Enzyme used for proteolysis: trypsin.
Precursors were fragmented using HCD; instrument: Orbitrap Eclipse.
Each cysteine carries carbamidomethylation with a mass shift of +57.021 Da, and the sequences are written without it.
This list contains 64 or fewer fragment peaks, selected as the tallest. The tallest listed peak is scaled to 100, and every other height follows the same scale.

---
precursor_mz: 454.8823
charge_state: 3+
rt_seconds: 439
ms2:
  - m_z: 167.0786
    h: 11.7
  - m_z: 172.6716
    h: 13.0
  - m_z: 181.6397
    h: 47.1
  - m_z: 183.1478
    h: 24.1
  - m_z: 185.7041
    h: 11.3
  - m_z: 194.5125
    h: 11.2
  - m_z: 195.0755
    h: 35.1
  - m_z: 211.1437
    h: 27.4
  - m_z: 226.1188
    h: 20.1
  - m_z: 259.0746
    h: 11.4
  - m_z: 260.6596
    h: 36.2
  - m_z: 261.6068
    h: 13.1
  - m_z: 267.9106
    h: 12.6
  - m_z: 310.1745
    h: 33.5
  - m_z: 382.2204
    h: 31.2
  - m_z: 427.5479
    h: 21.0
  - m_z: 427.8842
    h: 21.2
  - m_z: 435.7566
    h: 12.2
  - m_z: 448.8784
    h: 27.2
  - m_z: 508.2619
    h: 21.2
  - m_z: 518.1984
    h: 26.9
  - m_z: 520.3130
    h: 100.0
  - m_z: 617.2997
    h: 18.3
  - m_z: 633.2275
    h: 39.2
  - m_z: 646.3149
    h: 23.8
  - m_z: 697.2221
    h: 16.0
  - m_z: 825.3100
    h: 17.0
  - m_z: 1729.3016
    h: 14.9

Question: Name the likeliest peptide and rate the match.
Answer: EM[Oxidation]AHDDKPLYK
Posterior probability: 0.99

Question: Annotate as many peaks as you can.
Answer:
* 183.1478 = int. PL-CO
* 211.1437 = int. PL
* 259.0746 = b2-H2O
* 260.6596 = y4(2+)
* 310.1745 = y2
* 382.2204 = y6(2+)
* 448.8784 = precursor-H2O(3+)
* 508.2619 = y8(2+)
* 520.3130 = y4
* 617.2997 = y10(2+)
* 697.2221 = b6-H2O
* 825.3100 = b7-H2O

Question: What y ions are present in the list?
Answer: y2, y4, y6, y8 and y10.

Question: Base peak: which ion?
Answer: m/z 520.3130 = y4; the last 4 residues (PLYK), charge 1+.

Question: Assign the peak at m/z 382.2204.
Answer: m/z 382.2204 corresponds to y6(2+), i.e. the last 6 residues (DKPLYK), charge 2+.